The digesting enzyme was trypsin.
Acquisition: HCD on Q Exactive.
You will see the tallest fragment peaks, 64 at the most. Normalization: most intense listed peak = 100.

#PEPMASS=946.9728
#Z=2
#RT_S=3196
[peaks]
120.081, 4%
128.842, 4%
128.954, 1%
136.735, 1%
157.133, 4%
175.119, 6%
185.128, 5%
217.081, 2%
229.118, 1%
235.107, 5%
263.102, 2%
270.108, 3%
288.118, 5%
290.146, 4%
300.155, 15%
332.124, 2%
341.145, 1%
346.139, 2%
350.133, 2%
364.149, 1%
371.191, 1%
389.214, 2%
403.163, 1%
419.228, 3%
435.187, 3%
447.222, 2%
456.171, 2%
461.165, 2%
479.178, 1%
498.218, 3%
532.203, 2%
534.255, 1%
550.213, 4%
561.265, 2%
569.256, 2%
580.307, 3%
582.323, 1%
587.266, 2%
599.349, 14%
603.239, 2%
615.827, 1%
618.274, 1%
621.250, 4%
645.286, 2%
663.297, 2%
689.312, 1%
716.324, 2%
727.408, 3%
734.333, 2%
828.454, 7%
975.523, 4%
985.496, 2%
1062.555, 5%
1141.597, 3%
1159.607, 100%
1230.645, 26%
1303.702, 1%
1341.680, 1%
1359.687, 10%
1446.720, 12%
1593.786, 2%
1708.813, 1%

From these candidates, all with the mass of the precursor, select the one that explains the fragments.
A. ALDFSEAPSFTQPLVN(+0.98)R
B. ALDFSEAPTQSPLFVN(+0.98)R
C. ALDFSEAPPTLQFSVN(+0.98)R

Choice A, ALDFSEAPSFTQPLVN(+0.98)R.

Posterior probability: 0.99
Assignments:
y1	175.12
y2	290.15
y3	389.21
y5	599.35
y6	727.41
y7	828.45
y8	975.52
y9	1062.56
y10	1159.61
y10^2	580.31
y11	1230.65
y11^2	615.83
y12	1359.69
y13	1446.72
y14	1593.79
y15	1708.81
b2	185.13
b3	300.16
b4	447.22
b5	534.26
b6	663.30
b7	734.33
y5-17	582.32
y10-18	1141.60
y12-18	1341.68
b6-18	645.29
b7-18	716.32
a2	157.13
a4	419.23
internal SE	217.08
internal LD	229.12
internal FS	235.11
internal DF	263.10
internal SEA-18	270.11
internal SEA	288.12
internal DFS-18	332.12
internal FSE-18	346.14
internal DFS	350.13
internal FSE	364.15
internal FSEA	435.19
internal DFSE	479.18
internal PSFTQ	561.27
Imm-F	120.08